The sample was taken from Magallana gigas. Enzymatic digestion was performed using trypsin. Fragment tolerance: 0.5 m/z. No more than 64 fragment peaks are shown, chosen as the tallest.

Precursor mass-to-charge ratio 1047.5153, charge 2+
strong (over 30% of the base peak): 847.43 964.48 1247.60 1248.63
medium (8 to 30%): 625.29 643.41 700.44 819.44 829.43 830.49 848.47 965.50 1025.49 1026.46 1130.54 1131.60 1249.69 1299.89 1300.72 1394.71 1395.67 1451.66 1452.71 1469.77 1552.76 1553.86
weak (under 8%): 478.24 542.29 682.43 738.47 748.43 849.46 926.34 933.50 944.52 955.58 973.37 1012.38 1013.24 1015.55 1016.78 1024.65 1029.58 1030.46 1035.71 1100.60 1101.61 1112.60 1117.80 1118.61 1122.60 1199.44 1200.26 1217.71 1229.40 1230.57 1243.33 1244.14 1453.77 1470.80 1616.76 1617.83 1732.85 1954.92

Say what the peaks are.
1247.60 is y11, 1248.63 is y11 isotope, 847.43 is b8, 964.48 is y8, 848.47 is b8 isotope, 1451.66 is y13, 1452.71 is y13 isotope, 1552.76 is y14, 829.43 is b8-H2O, 1130.54 is b11, 1025.49 is b10-H2O, 965.50 is y8 isotope, 625.29 is y5 or b6-H2O, 819.44 is a8, 643.41 is b6, 830.49 is b8-H2O isotope, 1131.60 is b11 isotope, 1026.46 is b10-H2O isotope, 1394.71 is y12, 1553.86 is y14 isotope, 700.44 is b7, 1469.77 is b14, 478.24 is y4, 1616.76 is b15, 1230.57 is y11-NH3, 542.29 is b5, 738.47 is y6, 1015.55 is a10, 1617.83 is b15 isotope, 1470.80 is b14 isotope, 682.43 is b7-H2O, 955.58 is y17++, 944.52 is b9, 926.34 is b9-H2O, 1112.60 is b11-H2O

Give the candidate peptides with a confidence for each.
AIEEVTGFPVSPELFDSKE
Estimated confidence: almost certain

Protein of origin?
Peptidyl-prolyl cis-trans isomerase-like 6 (CGI_10024382, K1PZV7), residues 909 to 927.

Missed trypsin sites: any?
1, C-terminal to K18.